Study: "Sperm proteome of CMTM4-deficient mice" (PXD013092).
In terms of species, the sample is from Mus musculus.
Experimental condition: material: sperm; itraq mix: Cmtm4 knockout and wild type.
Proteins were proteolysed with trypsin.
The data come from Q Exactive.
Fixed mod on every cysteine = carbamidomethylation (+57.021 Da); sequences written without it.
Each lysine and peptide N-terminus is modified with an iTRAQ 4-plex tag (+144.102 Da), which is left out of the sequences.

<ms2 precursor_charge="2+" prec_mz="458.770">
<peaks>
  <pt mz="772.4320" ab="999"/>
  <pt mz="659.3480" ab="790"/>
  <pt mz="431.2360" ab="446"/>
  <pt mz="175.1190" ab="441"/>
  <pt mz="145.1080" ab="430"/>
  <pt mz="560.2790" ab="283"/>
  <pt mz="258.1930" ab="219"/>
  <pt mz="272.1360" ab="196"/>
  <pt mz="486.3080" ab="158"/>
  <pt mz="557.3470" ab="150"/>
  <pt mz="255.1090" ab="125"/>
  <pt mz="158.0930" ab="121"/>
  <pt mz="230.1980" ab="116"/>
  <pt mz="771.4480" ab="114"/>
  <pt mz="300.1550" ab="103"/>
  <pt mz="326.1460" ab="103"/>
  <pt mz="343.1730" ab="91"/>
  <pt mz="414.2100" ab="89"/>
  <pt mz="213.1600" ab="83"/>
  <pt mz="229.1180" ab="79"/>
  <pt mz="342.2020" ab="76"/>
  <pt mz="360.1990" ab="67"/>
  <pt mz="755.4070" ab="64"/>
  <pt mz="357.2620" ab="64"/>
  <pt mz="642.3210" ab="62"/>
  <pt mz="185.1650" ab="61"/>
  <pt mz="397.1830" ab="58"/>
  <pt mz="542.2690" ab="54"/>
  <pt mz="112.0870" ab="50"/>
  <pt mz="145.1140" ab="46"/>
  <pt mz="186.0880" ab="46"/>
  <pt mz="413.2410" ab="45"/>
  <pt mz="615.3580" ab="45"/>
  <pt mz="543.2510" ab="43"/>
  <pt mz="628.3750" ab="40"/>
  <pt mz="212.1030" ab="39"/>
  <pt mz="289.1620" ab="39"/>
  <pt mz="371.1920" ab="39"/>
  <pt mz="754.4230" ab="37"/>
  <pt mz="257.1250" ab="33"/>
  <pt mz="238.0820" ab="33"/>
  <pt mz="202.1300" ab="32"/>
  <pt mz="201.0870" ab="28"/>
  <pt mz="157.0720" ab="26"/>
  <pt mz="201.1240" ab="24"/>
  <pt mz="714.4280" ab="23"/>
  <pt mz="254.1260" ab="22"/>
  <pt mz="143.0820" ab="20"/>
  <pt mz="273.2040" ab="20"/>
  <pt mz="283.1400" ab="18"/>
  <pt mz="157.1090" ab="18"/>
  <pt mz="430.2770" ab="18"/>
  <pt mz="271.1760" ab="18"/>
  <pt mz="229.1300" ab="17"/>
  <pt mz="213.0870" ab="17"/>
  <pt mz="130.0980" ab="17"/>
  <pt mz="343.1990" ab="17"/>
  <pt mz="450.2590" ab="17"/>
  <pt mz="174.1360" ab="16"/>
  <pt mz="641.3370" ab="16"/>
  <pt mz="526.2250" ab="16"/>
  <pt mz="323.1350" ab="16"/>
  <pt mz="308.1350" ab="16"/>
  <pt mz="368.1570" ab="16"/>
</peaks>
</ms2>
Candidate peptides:
- IVEAANR [very strong, 99%]
Modifications: only the fixed ones
Theoretical neutral mass: 915.5260 Da
Matched intensity: 66%
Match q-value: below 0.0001
Protein's organism: Mus musculus
Ion assignments: 112.0870 = imm(R-NH3) | 143.0820 = int. AA | 145.1080 = cleaved tag | 157.1090 = y1-H2O | 158.0930 = y1-NH3 | 175.1190 = y1 | 186.0880 = int. AN | 201.0870 = int. EA | 201.1240 = int. VE-CO | 229.1180 = int. VE | 230.1980 = a1 | 257.1250 = int. AAN | 258.1930 = b1 | 272.1360 = y2-NH3 | 289.1620 = y2 | 300.1550 = int. VEA | 343.1730 = y3-NH3 | 357.2620 = b2 | 360.1990 = y3 | 371.1920 = int. VEAA | 414.2100 = y4-NH3 | 431.2360 = y4 | 450.2590 = parent-NH3^2+ | 486.3080 = b3 | 542.2690 = y5-H2O | 543.2510 = y5-NH3 | 557.3470 = b4 | 560.2790 = y5 | 628.3750 = b5 | 641.3370 = y6-H2O | 642.3210 = y6-NH3 | 659.3480 = y6